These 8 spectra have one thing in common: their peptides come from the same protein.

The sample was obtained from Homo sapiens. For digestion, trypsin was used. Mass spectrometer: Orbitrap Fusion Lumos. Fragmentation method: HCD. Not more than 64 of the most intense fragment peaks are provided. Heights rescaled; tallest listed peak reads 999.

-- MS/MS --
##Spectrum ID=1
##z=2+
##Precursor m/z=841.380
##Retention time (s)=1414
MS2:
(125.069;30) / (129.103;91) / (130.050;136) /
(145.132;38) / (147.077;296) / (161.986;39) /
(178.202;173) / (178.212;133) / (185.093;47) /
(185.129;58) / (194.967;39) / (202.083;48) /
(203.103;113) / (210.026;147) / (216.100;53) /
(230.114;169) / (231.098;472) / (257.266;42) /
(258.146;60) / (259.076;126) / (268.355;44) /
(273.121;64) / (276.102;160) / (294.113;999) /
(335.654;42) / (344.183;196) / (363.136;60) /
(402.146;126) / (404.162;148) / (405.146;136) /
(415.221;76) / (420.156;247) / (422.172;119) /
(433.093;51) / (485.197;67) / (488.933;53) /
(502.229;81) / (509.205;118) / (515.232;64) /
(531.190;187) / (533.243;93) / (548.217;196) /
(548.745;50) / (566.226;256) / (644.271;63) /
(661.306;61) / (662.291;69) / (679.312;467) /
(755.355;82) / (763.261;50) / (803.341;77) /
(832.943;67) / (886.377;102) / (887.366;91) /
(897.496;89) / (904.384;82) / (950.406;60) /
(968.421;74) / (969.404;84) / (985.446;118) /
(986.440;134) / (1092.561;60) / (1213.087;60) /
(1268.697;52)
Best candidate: TELAC[Carbamidomethyl]NNTVIGSQM[Oxidation]Q
Conf.: very high, 99%
Peaks accounted for: 130.05 y(1)-NH3; 147.08 y(1); 185.13 internal-LA; 203.10 a(2); 216.10 internal-NT; 230.11 y(2)-CH4SO; 231.10 b(2); 258.15 internal-IGS; 273.12 internal-GSQ; 276.10 y(2)-H2O; 294.11 y(2); 344.18 b(3); 363.14 internal-SQM[Oxidation]; 404.16 y(3)-H2O; 405.15 y(3)-NH3; 415.22 b(4); 420.16 internal-GSQM[Oxidation]; 422.17 y(3); 502.23 y(5)-CH4SO; 509.21 y(4); 548.22 y(5)-H2O; 566.23 y(5); 661.31 y(6)-H2O; 662.29 y(6)-NH3; 679.31 y(6); 803.34 b(7); 886.38 b(8)-H2O; 887.37 b(8)-NH3; 904.38 b(8); 985.45 b(9)-H2O; 986.44 b(9)-H2O isotope

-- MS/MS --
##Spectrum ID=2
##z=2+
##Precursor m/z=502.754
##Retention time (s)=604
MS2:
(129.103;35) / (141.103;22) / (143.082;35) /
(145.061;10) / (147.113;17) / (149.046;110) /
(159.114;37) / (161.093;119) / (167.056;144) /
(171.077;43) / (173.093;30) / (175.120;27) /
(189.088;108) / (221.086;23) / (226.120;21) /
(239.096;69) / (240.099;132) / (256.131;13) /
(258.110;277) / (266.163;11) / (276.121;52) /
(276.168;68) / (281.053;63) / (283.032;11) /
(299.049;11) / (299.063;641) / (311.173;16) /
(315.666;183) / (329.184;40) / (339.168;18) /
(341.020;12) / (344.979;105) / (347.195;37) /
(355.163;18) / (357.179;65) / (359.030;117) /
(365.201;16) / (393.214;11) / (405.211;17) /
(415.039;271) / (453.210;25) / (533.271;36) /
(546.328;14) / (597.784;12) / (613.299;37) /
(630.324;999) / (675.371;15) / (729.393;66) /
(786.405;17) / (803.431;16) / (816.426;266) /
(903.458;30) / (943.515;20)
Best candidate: TSSVPQETR
Conf.: very high, 99%
Peaks accounted for: 161.09 a(2); 171.08 b(2)-H2O; 175.12 y(1); 189.09 b(2); 226.12 internal-PQ; 258.11 b(3)-H2O; 276.12 b(3); 276.17 y(2); 315.67 y(5)++; 355.16 internal-PQE; 357.18 b(4)-H2O; 365.20 y(6)++; 405.21 y(3); 533.27 y(4); 613.30 y(5)-NH3; 630.32 y(5); 729.39 y(6); 816.43 y(7); 903.46 y(8)

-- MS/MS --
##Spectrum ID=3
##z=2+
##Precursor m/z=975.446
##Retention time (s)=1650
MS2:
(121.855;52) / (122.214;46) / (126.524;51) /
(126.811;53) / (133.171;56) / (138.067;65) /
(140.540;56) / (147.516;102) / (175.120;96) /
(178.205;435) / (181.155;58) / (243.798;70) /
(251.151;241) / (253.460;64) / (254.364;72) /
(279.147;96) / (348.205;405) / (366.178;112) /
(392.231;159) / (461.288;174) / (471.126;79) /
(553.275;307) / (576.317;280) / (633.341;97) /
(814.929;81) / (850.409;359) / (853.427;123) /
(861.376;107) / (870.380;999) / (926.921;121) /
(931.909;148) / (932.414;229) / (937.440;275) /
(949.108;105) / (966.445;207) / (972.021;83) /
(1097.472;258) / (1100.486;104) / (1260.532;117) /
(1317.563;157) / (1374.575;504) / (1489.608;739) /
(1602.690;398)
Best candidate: PLHLDGGYC[Carbamidomethyl]SPAEGFSSR
Conf.: very high, 99%
Peaks accounted for: 175.12 y(1); 251.15 internal-LH; 348.21 b(3); 366.18 internal-HLD; 461.29 b(4); 553.28 y(5); 576.32 b(5); 633.34 b(6); 850.41 y(8); 853.43 b(8); 861.38 y(16)-H2O++; 870.38 y(16)++; 926.92 y(17)++; 937.44 y(9); 966.45 parent-H2O++; 1097.47 y(10); 1100.49 b(10); 1260.53 y(11); 1317.56 y(12); 1374.58 y(13); 1489.61 y(14); 1602.69 y(15)

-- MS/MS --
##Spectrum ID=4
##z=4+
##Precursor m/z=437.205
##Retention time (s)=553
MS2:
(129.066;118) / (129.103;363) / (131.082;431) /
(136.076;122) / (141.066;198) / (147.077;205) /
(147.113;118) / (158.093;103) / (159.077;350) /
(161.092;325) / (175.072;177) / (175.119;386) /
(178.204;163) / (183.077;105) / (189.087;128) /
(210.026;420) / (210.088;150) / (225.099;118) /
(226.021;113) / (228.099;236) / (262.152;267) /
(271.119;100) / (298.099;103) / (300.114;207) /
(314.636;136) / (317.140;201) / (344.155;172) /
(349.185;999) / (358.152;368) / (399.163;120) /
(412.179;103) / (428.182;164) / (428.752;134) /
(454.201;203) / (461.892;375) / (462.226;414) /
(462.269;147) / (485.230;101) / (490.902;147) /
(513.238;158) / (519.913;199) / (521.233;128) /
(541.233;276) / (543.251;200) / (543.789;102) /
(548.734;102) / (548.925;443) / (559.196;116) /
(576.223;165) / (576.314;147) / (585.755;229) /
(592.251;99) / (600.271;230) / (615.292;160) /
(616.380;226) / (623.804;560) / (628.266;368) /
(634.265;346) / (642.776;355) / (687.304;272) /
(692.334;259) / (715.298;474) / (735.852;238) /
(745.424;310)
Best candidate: TSSSHC[Carbamidomethyl]RPQENISSR
Conf.: very high, 99%
Peaks accounted for: 147.08 internal-SS-CO; 158.09 y(1)-NH3; 161.09 a(2); 175.07 internal-SS; 175.12 y(1); 189.09 b(2); 225.10 internal-SH; 262.15 y(2); 298.10 internal-HC[Carbamidomethyl]; 317.14 internal-C[Carbamidomethyl]R; 349.19 y(3); 399.16 internal-SSSH; 454.20 internal-HC[Carbamidomethyl]R; 461.89 y(11)+++; 462.23 y(11)+++ isotope; 462.27 y(4); 490.90 y(12)+++; 519.91 y(13)+++; 521.23 b(9)++; 541.23 internal-SHC[Carbamidomethyl]R; 543.79 y(9)++; 548.93 y(14)+++; 576.31 y(5); 585.76 b(10)++; 615.29 y(10)-NH3++; 623.80 y(10)++; 634.27 b(11)-NH3++; 642.78 b(11)++; 692.33 y(11)++; 735.85 y(12)++

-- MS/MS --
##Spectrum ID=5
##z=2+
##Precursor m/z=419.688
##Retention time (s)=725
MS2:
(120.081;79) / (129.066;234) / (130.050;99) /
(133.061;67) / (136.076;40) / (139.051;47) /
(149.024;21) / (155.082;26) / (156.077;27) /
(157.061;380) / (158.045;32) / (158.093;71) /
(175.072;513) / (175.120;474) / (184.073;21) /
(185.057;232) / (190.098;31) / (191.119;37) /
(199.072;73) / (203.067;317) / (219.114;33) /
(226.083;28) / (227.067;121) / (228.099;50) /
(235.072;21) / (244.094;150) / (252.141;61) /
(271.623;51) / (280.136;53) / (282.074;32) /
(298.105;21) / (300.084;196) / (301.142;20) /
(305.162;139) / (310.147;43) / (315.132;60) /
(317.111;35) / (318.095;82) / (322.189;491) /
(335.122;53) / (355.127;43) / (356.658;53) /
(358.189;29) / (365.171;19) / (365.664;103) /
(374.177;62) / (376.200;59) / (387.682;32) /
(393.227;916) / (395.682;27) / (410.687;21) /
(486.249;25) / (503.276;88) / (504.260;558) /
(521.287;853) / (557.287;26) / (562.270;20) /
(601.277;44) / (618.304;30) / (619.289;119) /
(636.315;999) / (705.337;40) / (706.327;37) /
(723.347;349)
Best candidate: N[Deamidated]SDQAFR
Conf.: very high, 99%
Peaks accounted for: 120.08 Imm-F; 158.09 y(1)-NH3; 175.07 a(2); 175.12 y(1); 185.06 b(2)-H2O; 191.12 internal-AF-CO; 203.07 b(2); 219.11 internal-AF; 244.09 internal-DQ; 300.08 b(3)-H2O; 305.16 y(2)-NH3; 310.15 y(5)-NH3++; 315.13 internal-DQA; 318.10 b(3); 322.19 y(2); 376.20 y(3)-NH3; 393.23 y(3); 410.69 parent-H2O++; 503.28 y(4)-H2O; 504.26 y(4)-NH3; 521.29 y(4); 618.30 y(5)-H2O; 619.29 y(5)-NH3; 636.32 y(5); 705.34 y(6)-H2O; 706.33 y(6)-NH3; 723.35 y(6)

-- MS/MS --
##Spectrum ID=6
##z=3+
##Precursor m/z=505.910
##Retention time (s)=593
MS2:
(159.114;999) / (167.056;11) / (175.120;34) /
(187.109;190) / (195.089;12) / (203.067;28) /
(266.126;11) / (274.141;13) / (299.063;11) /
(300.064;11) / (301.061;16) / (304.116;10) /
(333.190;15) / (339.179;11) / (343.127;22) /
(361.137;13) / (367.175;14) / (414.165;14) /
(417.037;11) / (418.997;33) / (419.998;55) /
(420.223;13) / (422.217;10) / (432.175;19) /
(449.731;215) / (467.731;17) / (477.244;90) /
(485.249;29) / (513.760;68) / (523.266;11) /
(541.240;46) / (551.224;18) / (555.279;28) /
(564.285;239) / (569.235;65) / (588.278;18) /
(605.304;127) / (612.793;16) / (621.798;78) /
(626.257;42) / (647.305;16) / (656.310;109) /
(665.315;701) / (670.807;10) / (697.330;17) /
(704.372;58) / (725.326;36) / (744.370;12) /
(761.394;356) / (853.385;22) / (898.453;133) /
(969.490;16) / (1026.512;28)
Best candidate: SVSDTGAHGVQGSSAR
Conf.: very high, 99%
Peaks accounted for: 159.11 a(2); 175.12 y(1); 187.11 b(2); 195.09 internal-HG; 203.07 internal-SD; 266.13 internal-GAH; 274.14 b(3); 304.12 internal-SDT; 333.19 y(3); 361.14 internal-SDTG; 367.18 internal-TGAH; 420.22 y(4); 422.22 internal-HGVQ; 449.73 y(9)++; 477.24 y(5); 485.25 y(10)++; 513.76 y(11)++; 555.28 y(12)-H2O++; 564.29 y(12)++; 588.28 y(6)-NH3; 605.30 y(6); 612.79 y(13)-H2O++; 621.80 y(13)++; 656.31 y(14)-H2O++; 665.32 y(14)++; 704.37 y(7); 744.37 y(8)-NH3; 761.39 y(8); 898.45 y(9); 969.49 y(10); 1026.51 y(11)

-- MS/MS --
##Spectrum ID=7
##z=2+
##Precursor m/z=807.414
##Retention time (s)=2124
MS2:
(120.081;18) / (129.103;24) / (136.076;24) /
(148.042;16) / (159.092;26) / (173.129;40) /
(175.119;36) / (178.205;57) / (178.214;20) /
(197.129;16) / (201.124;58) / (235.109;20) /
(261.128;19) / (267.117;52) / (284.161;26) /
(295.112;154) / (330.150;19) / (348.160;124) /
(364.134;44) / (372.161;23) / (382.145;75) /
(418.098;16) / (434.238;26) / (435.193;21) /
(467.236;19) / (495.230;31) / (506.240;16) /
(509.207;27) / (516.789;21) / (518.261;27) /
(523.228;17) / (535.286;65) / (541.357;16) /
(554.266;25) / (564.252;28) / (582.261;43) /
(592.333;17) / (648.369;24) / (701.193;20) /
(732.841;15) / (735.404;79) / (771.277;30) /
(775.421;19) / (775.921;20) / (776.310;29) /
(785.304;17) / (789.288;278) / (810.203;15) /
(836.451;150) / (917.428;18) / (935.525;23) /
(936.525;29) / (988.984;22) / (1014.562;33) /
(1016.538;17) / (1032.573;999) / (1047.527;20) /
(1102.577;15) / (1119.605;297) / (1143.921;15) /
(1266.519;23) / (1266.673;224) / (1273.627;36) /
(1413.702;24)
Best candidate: SLM[Oxidation]FSPVTSLTTASR
Conf.: very high, 99%
Peaks accounted for: 120.08 Imm-F; 173.13 a(2); 175.12 y(1); 197.13 internal-PV; 201.12 b(2); 235.11 internal-FS; 261.13 internal-LM[Oxidation]; 267.12 internal-M[Oxidation]F-CO; 284.16 b(3)-CH4SO; 295.11 internal-M[Oxidation]F; 330.15 b(3)-H2O; 348.16 b(3); 364.13 internal-M[Oxidation]FS-H2O; 382.15 internal-M[Oxidation]FS; 434.24 y(4); 467.24 a(4); 495.23 b(4); 516.79 y(10)++; 518.26 y(5)-NH3; 535.29 y(5); 554.27 a(5); 564.25 b(5)-H2O; 582.26 b(5); 648.37 y(6); 735.40 y(7); 775.42 parent-CH4SO++; 775.92 parent-CH4SO++ isotope; 836.45 y(8); 935.53 y(9); 1014.56 y(10)-H2O; 1032.57 y(10); 1102.58 y(11)-NH3; 1119.61 y(11); 1266.67 y(12); 1413.70 y(13)

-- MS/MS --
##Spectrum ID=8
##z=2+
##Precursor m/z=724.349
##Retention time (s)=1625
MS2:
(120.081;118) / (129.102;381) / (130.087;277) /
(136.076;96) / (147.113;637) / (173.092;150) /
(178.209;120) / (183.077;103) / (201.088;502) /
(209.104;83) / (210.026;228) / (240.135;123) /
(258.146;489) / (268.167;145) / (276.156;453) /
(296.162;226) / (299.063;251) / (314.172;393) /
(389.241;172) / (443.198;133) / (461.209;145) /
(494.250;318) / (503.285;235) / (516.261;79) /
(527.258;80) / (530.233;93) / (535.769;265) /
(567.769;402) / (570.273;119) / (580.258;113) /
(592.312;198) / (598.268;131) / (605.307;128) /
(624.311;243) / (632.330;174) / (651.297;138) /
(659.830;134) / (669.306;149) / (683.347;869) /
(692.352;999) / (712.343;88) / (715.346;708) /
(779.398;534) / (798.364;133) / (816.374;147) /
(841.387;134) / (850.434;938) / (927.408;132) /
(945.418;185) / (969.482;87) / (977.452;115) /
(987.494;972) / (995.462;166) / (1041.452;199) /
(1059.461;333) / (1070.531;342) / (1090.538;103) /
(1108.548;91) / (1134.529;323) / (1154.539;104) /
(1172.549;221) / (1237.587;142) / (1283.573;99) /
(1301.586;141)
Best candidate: EAIM[Oxidation]HAFENLEK
Conf.: very high, 99%
Peaks accounted for: 120.08 Imm-F; 129.10 y(1)-H2O; 130.09 y(1)-NH3; 147.11 y(1); 173.09 a(2); 183.08 b(2)-H2O; 201.09 b(2); 209.10 internal-HA; 258.15 y(2)-H2O; 276.16 y(2); 296.16 b(3)-H2O; 314.17 b(3); 389.24 y(3); 443.20 b(4)-H2O; 461.21 b(4); 494.25 y(8)++; 503.29 y(4); 530.23 b(9)++; 535.77 y(9)-CH4SO++; 567.77 y(9)++; 570.27 a(5); 580.26 b(5)-H2O; 592.31 y(10)-CH4SO++; 598.27 b(5); 605.31 b(6)-CH4SO; 624.31 y(10)++; 632.33 y(5); 651.30 b(11)++; 659.83 y(11)++; 669.31 b(6); 692.35 parent-CH4SO++; 715.35 parent-H2O++; 779.40 y(6); 798.36 b(7)-H2O; 816.37 b(7); 850.43 y(7); 927.41 b(8)-H2O; 945.42 b(8); 969.48 y(8)-H2O; 987.49 y(8); 995.46 b(9)-CH4SO; 1041.45 b(9)-H2O; 1059.46 b(9); 1070.53 y(9)-CH4SO; 1108.55 b(10)-CH4SO; 1134.53 y(9); 1154.54 b(10)-H2O; 1172.55 b(10); 1237.59 b(11)-CH4SO; 1283.57 b(11)-H2O; 1301.59 b(11)

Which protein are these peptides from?
Histone-lysine N-methyltransferase SETD5 (SETD5, Q9C0A6).

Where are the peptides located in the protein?
TELACNNTVIGSQMQ (256-270), EAIMHAFENLEK (516-527), TSSVPQETR (796-804), SLMFSPVTSLTTASR (886-900), NSDQAFR (972-978), PLHLDGGYCSPAEGFSSR (1011-1028), SVSDTGAHGVQGSSAR (1106-1121), TSSSHCRPQENISSR (1151-1165).

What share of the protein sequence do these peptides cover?
They account for 107 of the protein's 1442 residues (7%).